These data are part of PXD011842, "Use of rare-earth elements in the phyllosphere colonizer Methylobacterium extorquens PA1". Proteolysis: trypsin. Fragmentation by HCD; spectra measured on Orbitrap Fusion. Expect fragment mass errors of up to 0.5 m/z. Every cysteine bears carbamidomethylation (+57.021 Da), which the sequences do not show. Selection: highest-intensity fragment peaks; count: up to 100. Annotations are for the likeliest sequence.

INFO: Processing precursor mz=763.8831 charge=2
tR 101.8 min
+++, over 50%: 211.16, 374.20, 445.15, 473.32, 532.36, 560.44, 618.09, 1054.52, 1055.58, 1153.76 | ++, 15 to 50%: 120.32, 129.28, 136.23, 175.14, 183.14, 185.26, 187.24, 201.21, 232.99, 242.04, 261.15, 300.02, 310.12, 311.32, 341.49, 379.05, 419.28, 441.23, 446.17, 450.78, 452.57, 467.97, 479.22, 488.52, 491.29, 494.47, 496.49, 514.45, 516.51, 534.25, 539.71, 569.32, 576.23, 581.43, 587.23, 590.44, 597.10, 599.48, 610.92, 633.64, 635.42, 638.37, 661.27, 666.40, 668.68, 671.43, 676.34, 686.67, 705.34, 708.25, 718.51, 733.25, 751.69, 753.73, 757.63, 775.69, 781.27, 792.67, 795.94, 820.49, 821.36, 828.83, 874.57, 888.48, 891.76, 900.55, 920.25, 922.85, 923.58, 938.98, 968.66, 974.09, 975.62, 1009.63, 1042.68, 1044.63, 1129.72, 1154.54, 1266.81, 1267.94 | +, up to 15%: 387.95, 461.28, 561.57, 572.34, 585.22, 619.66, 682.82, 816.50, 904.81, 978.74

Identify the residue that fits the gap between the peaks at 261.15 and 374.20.
The step is 113.05; leucine or isoleucine (L/I) has residue mass 113.08 and matches it.

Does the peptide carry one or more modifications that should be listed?
No, nothing to report.

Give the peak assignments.
175.14 y(1), 261.15 b(2), 374.20 b(3), 473.32 b(4), 532.36 y(4), 661.27 y(5), 923.58 y(7), 1054.52 y(8), 1055.58 y(8) 13C, 1153.76 y(9), 1266.81 y(10), 1267.94 y(10) 13C

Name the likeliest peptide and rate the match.
YPLVMMMEPLFR
Probability: 99%
Close rivals: none